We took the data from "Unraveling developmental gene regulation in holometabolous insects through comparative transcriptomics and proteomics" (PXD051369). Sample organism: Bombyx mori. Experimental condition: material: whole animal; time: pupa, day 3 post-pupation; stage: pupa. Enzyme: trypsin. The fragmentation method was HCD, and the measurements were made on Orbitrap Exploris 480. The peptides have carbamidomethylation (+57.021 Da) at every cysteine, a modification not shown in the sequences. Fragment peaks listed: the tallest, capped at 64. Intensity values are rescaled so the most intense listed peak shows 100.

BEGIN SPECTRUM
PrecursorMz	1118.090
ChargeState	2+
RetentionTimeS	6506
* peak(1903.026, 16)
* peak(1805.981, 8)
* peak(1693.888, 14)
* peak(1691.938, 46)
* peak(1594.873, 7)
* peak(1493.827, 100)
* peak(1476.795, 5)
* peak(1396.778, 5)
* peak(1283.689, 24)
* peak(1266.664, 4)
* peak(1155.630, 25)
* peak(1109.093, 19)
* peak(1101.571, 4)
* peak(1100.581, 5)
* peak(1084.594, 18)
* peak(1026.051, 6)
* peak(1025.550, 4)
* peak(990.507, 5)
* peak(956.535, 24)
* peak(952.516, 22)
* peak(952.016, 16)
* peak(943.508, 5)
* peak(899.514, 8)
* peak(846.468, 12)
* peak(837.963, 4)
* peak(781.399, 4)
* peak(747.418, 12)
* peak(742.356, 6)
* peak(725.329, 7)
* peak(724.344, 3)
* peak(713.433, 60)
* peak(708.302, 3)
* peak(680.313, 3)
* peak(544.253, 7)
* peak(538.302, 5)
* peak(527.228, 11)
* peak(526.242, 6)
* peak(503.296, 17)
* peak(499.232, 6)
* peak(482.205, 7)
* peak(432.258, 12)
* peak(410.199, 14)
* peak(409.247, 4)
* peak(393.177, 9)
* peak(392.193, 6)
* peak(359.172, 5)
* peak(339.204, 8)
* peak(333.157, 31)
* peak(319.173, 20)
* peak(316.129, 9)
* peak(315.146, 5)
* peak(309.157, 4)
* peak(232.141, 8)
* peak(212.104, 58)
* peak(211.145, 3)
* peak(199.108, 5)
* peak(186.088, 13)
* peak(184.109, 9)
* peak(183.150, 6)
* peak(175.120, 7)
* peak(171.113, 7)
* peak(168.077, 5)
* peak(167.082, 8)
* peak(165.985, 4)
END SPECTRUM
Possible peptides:
1. QGFPNPTPIQAQGWPIALSGR	secure, 99%
Chemical formula: C102H155N29O28 | Calculated mass: 2234.1596 Da | Bonds covered: 18 of 20 | Order taken from the database: Q1-G2, P15-I16
What each peak is:
175.120,y1
232.141,y2
319.173,y3
432.258,y4
503.296,y5
713.433,y7
899.514,y8
956.535,y9
1084.594,y10
1155.630,y11
1283.689,y12
1396.778,y13
1493.827,y14
747.418,y14²⁺
1594.873,y15
1691.938,y16
846.468,y16²⁺
1805.981,y17
1903.026,y18
952.016,y18²⁺
1025.550,y19²⁺
186.088,b2
333.157,b3
544.253,b5
742.356,b7
1266.664,y12-NH3
1476.795,y14-NH3
943.508,y18-NH3²⁺
168.077,b2-H2O
315.146,b3-H2O
316.129,b3-NH3
526.242,b5-H2O
527.228,b5-NH3
724.344,b7-H2O
725.329,b7-NH3
1109.093,prec-H2O²⁺
171.113,internal PT-CO
183.150,internal PI-CO
184.109,internal PN-CO
199.108,internal PT
211.145,internal PI
212.104,internal PN
309.157,internal PNP
339.204,internal PIQ
359.172,internal FPN
409.247,internal PTPI
538.302,internal PIQAQ
952.516,y18²⁺ isotope
1026.051,y19²⁺ isotope